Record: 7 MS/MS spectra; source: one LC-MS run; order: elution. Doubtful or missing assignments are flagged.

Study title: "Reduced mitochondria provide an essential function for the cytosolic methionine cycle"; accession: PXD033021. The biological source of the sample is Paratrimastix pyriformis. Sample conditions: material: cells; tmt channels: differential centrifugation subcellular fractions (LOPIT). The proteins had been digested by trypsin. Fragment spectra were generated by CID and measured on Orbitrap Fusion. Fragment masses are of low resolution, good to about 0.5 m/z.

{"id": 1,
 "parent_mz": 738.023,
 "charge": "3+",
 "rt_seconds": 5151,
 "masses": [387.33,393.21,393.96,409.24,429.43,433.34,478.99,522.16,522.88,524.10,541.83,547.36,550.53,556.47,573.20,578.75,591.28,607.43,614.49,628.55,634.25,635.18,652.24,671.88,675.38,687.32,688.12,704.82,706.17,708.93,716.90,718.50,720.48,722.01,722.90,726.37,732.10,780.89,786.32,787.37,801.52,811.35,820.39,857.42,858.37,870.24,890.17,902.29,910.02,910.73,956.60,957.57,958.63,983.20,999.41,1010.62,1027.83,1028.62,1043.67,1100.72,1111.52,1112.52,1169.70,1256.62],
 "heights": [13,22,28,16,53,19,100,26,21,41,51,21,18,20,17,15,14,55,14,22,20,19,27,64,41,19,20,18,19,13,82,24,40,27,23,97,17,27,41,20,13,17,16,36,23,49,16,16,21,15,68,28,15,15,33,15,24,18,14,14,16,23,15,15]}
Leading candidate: (tmt)-ASNAGGVAVSGLEMSQN(deam)SM(ox)R (80%) / (tmt)-ASNAGGVAVSGLEMSQ(deam)NSM(ox)R (15%)
Too few site-determining ions to place the modification firmly.
Assignments under the best match: y3 = 409.24; b8^2+ = 429.43; b10^2+ = 522.16; y4 = 524.10; b11-18^2+ = 541.83; b4 = 573.20; b12^2+ = 607.43; y5-18 = 634.25; y5 = 652.24; b13^2+ = 671.88; b6 = 687.32; p-18^3+ = 732.10; b15^2+ = 780.89; b7 = 786.32; b7 isotope = 787.37; y16^2+ = 820.39; b8 = 857.42; b8 isotope = 858.37; y7 = 870.24; y19^2+ or b9 = 956.60; y8 = 999.41; b19-18^2+ = 1010.62; b10 = 1043.67; b11 = 1100.72; y9 = 1112.52; y11 = 1256.62

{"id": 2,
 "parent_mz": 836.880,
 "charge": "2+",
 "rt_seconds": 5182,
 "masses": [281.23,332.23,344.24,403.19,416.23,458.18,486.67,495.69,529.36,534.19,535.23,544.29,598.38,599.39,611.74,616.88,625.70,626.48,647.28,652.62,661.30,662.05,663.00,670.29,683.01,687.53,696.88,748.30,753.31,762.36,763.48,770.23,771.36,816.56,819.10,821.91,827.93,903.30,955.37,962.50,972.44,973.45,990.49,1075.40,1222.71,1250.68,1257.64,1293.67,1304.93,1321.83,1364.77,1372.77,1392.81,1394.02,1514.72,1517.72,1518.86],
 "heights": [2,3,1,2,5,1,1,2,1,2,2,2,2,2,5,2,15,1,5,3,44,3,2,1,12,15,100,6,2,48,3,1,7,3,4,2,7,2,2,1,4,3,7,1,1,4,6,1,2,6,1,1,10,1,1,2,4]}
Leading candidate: (tmt)-ADRDESSPYAAMM (99%)
Modified residues: a TMT 6/10/11-plex tag on the N-terminus
Calculated monoisotopic mass: 1671.7435 Da
Cleavage: one end was not made by the enzyme
Assignments: b2 = 416.23; b9^2+ = 625.70; b10^2+ = 661.30; y6 = 683.01; b4 = 687.53; b11^2+ = 696.88; b12^2+ = 762.36; b5 = 816.56; p-18^2+ = 827.93; b6 = 903.30; b7-18 = 972.44; b7 = 990.49; b9 = 1250.68; y11 = 1257.64; b10 = 1321.83; b11 = 1392.81

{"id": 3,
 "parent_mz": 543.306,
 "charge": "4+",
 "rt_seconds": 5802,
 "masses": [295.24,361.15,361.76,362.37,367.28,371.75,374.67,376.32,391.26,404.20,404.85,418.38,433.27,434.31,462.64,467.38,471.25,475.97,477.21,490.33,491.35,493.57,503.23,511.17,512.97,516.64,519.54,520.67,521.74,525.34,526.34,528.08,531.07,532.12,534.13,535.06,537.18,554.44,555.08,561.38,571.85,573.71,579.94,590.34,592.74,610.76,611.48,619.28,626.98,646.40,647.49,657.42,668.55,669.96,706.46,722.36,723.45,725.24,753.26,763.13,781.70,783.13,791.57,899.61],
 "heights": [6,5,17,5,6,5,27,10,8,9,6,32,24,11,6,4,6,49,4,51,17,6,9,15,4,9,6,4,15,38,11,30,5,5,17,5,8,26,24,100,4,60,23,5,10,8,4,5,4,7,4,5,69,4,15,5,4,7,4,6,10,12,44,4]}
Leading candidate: (tmt)-HIGANIDVPAGDIGVGGK(tmt) plus a sodium ion in place of a proton (+21.982 Da), site not determined (90%)
Assignments: b5^2+ = 361.76; b1 = 367.28; y1 = 376.32; b6^2+ = 418.38; y2 = 433.27; b7^2+ = 475.97; y3 = 490.33; y3 isotope = 491.35; y9^2+ = 512.97; b8^2+ = 525.34; y10^2+ = 561.38; b9^2+ = 573.71; b4-18 = 590.34; y11^2+ = 610.76; y5 = 646.40; y12^2+ = 668.55; b12^2+ = 706.46; b5 = 722.36; b13^2+ = 763.13; b14^2+ = 791.57

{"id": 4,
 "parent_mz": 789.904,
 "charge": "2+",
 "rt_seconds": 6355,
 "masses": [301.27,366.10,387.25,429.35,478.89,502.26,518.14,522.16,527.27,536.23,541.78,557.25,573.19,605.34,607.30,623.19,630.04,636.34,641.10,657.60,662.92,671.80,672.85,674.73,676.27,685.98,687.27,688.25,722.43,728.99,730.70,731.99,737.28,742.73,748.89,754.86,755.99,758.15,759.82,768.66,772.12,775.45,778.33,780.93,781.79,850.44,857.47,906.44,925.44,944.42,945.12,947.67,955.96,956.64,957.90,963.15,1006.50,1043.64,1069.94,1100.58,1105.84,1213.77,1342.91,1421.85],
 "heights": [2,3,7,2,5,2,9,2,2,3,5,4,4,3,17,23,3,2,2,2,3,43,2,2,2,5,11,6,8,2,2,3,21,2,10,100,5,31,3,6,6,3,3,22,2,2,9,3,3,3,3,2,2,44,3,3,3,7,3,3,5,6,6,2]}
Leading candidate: (tmt)-ASNAGGVAVSGLEMS (99%)
Modified residues: a TMT 6/10/11-plex tag on the N-terminus
Calculated monoisotopic mass: 1577.7922 Da
Cleavage: one end was not made by the enzyme
Assignments: b1 = 301.27; y3 = 366.10; y5-18 = 518.14; y5 = 536.23; b4 = 573.19; y6-18 = 605.34; y6 = 623.19; b6 = 687.27; b6 isotope = 688.25; y7 = 722.43; y8-18 = 775.45; p-18^2+ = 780.93; b8 = 857.47; b9 = 956.64; y11 = 1006.50; b10 = 1043.64; b11 = 1100.58; b12 = 1213.77; b13 = 1342.91

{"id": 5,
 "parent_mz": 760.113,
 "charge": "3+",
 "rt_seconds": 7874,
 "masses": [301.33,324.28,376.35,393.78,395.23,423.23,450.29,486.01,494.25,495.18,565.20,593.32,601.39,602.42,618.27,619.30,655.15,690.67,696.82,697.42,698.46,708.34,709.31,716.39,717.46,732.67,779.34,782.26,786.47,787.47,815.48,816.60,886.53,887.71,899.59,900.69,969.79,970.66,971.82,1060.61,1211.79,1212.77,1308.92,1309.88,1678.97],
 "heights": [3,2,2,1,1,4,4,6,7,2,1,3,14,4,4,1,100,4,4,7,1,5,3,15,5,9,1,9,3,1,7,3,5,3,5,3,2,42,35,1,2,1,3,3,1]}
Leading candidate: (tmt)-FVAAPALAPPEVAVDPQK(tmt) (99%)
Modified residues: a TMT 6/10/11-plex tag on the N-terminus and a TMT 6/10/11-plex tag on K18
Calculated monoisotopic mass: 2277.3138 Da
Cleavage: one end was not made by the enzyme
Assignments: y3^2+ = 301.33; b7^2+ = 450.29; y3 = 601.39; y3 isotope = 602.42; b4 = 618.27; b4 isotope = 619.30; y10^2+ = 655.15; y11^2+ = 690.67; b12^2+ = 696.82; y4 = 716.39; y4 isotope = 717.46; b13^2+ = 732.67; b14^2+ or y13^2+ = 782.26; b6 = 786.47; b6 isotope = 787.47; y5 = 815.48; y5 isotope = 816.60; y6 = 886.53; y6 isotope = 887.71; b7 = 899.59; b7 isotope = 900.69; b8 = 970.66; y10 = 1308.92

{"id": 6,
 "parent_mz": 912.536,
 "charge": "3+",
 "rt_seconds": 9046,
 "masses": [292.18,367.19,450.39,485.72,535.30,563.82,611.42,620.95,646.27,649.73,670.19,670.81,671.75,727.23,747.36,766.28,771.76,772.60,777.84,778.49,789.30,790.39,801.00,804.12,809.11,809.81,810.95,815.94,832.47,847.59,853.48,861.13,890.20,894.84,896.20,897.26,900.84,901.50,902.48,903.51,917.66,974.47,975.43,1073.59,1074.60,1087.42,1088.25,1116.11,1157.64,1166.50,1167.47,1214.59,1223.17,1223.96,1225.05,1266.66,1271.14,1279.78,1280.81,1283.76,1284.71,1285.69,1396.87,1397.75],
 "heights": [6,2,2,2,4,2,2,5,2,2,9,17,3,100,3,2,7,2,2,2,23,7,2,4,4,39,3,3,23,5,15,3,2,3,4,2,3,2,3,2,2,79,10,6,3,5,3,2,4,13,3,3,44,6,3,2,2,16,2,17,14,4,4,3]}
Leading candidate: (tmt)-K(tmt)AQLAVGNVLPIGNLPEGTIIC(cam) (99%)
Modified residues: a TMT 6/10/11-plex tag on the N-terminus, a TMT 6/10/11-plex tag on K1 and carbamidomethylation on C22
Calculated monoisotopic mass: 2734.5821 Da
Cleavage: one end was not made by the enzyme
Assignments: y2 = 292.18; b4^2+ = 450.39; b8^2+ = 620.95; b9^2+ = 670.81; b10^2+ = 727.23; y7 = 789.30; y7 isotope = 790.39; b12^2+ = 832.47; y8 = 902.48; b15^2+ = 974.47; y10 = 1073.59; y10 isotope = 1074.60; b17^2+ = 1087.42; b19^2+ = 1166.50; b20^2+ = 1223.17; y12 = 1283.76; y12 isotope = 1284.71; y13 = 1396.87; y13 isotope = 1397.75

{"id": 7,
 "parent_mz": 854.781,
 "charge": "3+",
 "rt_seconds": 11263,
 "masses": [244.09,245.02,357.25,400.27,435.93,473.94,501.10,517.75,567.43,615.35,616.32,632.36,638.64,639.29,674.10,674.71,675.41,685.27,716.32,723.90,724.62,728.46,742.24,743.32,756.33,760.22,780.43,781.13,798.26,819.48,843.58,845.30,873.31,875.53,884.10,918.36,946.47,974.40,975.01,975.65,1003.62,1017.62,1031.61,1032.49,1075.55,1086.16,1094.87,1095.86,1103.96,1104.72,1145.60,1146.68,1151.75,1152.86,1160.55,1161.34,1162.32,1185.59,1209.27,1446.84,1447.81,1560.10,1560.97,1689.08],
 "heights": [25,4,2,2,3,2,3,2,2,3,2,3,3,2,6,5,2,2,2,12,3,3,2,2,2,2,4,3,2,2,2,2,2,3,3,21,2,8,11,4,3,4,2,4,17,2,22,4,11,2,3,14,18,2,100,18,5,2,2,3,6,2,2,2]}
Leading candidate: (tmt)-VAMQDATAQMAVLQFINSGLPQ (90%)
Modified residues: a TMT 6/10/11-plex tag on the N-terminus
Calculated monoisotopic mass: 2561.3185 Da
Cleavage: one end was not made by the enzyme
Assignments: y2 = 244.09; y3 = 357.25; y6 = 615.35; b12^2+ = 723.90; y7 = 728.46; b13^2+ = 780.43; y8 = 875.53; b15^2+ = 918.36; b16^2+ = 975.01; y9 = 1003.62; b8 = 1017.62; b17^2+ = 1031.61; b18^2+ = 1075.55; b19-18^2+ = 1094.87; b19^2+ = 1103.96; b9 = 1145.60; b20^2+ = 1160.55; b12 = 1446.84